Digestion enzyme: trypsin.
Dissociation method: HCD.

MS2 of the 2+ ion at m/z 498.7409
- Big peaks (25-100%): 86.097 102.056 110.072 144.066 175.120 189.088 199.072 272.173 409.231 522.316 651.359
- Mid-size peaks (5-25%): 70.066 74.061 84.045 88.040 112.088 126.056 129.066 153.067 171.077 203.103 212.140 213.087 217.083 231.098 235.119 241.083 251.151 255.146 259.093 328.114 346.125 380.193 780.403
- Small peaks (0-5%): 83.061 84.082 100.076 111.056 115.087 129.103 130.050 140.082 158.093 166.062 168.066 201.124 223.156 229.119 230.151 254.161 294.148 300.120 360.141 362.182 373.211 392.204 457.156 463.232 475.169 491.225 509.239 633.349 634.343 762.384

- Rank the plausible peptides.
  DTEELHPR (confidence 99%)

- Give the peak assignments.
  175.120 = y1, 272.173 = y2, 409.231 = y3, 522.316 = y4, 651.359 = y5, 780.403 = y6, 217.083 = b2, 346.125 = b3, 475.169 = b4, 158.093 = y1-NH3, 254.161 = y2-H2O, 255.146 = y2-NH3, 392.204 = y3-NH3, 633.349 = y5-H2O, 762.384 = y6-H2O, 199.072 = b2-H2O, 328.114 = b3-H2O, 457.156 = b4-H2O, 88.040 = a1, 189.088 = a2, 203.103 = int TE-CO, 213.087 = int TE-H2O, 223.156 = int LH-CO, 231.098 = int TE, 235.119 = int HP, 241.083 = int EE-H2O, 251.151 = int LH, 259.093 = int EE, 360.141 = int TEE, 362.182 = int ELH-H2O, 380.193 = int ELH, 509.239 = int EELH, 70.066 = imm(P), 74.061 = imm(T), 84.045 = imm(E-H2O), 86.097 = imm(L/I), 102.056 = imm(E), 110.072 = imm(H), 112.088 = imm(R-NH3)

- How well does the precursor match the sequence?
  Compared with the calculated m/z (498.7409), the error amounts to 0.0 ppm.